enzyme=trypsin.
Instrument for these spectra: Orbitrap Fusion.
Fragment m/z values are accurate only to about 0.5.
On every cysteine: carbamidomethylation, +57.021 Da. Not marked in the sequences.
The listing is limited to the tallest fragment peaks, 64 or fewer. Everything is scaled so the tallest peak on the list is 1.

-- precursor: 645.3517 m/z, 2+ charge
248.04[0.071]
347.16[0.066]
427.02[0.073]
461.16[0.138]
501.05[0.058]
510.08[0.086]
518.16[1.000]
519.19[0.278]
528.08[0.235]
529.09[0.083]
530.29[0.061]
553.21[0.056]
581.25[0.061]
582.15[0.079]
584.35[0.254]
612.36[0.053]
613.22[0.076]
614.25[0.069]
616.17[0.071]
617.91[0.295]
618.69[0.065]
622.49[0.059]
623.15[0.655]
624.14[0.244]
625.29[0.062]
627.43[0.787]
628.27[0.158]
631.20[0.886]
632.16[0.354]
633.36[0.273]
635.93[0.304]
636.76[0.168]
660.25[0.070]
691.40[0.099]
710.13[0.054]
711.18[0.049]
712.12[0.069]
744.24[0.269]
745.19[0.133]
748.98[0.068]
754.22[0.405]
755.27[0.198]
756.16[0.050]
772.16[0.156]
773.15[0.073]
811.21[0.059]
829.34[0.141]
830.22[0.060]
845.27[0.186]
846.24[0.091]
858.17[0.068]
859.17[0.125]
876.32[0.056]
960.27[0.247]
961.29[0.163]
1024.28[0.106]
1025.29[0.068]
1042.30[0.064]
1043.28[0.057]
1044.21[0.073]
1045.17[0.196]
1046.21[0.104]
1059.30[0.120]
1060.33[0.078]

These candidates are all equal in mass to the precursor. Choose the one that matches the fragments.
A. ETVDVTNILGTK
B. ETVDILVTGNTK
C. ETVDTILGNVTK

C. Counting the matched b and y ions gives 7 for A, 7 for B and 14 for C.

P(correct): 0.99
What each peak is:
- 248.04: y2
- 347.16: y3
- 427.02: b4-H2O
- 461.16: y4
- 501.05: y5-NH3
- 518.16: y5
- 519.19: y5 isotope
- 528.08: b5-H2O
- 529.09: b5-H2O isotope
- 613.22: y6-H2O
- 631.20: y6
- 632.16: y6 isotope
- 635.93: parent-H2O²⁺
- 744.24: y7
- 745.19: y7 isotope
- 754.22: b7-H2O
- 755.27: b7-H2O isotope
- 772.16: b7
- 773.15: b7 isotope
- 811.21: b8-H2O
- 829.34: b8
- 830.22: b8 isotope
- 845.27: y8
- 846.24: y8 isotope
- 960.27: y9
- 961.29: y9 isotope
- 1024.28: b10-H2O
- 1042.30: b10
- 1059.30: y10
- 1060.33: y10 isotope